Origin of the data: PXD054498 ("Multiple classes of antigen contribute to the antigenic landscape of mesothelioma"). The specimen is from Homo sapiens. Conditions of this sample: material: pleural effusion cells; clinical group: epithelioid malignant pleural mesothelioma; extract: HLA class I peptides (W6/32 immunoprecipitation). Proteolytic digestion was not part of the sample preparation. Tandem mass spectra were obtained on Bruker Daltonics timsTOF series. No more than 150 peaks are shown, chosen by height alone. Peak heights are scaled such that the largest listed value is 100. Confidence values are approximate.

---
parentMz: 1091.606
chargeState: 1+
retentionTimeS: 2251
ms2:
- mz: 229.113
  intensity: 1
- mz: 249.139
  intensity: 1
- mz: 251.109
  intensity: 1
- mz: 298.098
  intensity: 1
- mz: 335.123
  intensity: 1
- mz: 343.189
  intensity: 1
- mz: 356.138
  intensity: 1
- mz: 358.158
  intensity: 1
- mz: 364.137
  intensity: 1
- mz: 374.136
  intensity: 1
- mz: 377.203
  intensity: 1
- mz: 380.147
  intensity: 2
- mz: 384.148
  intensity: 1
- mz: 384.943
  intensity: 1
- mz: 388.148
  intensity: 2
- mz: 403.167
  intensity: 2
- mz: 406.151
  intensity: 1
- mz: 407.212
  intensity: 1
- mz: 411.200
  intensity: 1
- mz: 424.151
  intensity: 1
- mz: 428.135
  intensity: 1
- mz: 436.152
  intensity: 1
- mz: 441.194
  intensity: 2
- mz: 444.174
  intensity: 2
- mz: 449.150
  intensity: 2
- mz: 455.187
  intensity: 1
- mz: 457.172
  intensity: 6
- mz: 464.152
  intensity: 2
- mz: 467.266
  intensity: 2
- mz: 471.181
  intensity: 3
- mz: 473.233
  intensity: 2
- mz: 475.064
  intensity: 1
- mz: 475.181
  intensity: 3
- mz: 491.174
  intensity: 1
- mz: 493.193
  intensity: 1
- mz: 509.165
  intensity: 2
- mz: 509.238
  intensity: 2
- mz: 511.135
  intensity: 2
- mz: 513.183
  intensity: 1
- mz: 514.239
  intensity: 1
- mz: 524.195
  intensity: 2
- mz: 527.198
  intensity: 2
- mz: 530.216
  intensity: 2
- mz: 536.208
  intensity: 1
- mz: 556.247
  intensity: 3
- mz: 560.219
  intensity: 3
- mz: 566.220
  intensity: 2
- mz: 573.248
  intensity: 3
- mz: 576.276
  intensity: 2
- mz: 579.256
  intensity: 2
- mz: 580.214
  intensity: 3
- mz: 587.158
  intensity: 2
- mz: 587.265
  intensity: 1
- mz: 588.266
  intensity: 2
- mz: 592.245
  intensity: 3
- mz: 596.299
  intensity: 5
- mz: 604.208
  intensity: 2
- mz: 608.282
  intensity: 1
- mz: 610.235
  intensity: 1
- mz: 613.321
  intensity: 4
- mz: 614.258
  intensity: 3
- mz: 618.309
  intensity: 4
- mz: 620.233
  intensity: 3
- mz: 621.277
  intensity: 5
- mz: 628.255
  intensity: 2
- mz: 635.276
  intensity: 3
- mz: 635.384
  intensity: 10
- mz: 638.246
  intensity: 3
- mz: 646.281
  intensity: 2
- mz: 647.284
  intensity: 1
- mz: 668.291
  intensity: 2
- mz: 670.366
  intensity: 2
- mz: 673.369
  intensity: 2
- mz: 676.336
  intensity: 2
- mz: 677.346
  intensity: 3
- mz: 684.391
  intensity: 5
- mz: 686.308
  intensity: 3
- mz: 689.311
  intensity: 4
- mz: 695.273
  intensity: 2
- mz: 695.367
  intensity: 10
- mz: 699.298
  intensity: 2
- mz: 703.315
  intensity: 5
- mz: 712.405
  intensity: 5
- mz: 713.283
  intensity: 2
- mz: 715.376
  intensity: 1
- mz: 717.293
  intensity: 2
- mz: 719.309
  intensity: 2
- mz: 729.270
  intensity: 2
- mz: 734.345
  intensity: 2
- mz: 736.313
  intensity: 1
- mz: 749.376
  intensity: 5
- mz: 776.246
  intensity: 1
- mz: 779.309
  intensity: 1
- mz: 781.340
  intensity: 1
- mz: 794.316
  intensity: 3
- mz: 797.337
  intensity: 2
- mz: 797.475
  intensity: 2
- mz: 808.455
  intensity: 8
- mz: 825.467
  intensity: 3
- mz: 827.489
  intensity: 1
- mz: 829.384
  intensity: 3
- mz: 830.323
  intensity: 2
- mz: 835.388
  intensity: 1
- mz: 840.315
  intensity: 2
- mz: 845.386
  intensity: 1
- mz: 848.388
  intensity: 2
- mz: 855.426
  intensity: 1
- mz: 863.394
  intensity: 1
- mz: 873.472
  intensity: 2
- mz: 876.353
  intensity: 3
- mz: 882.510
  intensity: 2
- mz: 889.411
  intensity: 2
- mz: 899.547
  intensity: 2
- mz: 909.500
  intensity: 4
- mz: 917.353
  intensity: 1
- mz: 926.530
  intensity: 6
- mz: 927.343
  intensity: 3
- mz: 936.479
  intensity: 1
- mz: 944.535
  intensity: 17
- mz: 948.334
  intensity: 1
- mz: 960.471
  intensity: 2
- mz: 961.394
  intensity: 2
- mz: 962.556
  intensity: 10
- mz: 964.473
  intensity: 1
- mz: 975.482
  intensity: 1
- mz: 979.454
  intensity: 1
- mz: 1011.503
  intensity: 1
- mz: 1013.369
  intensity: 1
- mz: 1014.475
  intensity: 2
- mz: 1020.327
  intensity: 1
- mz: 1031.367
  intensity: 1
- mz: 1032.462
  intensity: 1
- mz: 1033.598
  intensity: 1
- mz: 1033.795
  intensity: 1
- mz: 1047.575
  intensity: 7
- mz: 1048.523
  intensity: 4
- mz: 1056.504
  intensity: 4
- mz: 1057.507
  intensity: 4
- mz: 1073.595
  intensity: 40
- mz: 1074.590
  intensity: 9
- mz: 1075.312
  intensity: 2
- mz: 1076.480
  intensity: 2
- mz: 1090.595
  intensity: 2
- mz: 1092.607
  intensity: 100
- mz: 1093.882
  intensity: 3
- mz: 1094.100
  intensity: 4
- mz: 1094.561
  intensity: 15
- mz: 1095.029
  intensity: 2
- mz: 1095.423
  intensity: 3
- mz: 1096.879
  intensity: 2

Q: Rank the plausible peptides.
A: EVVERVLTF, probability 99%

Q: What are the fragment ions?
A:
635.38	y5
962.56	y8
229.11	b2
613.32	b5
712.41	b6
825.47	b7
926.53	b8
944.54	y8-H2O
596.30	b5-NH3
695.37	b6-NH3
808.46	b7-NH3
909.50	b8-NH3
684.39	a6
797.48	a7
1073.60	p-H2O
1074.59	p-H2O iso1

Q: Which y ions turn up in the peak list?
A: y5 and y8.

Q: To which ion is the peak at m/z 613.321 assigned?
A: Assignment for m/z 613.321: b5, i.e. the first 5 residues (EVVER), charge 1+.

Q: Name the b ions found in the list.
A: b2, b5, b6, b7 and b8.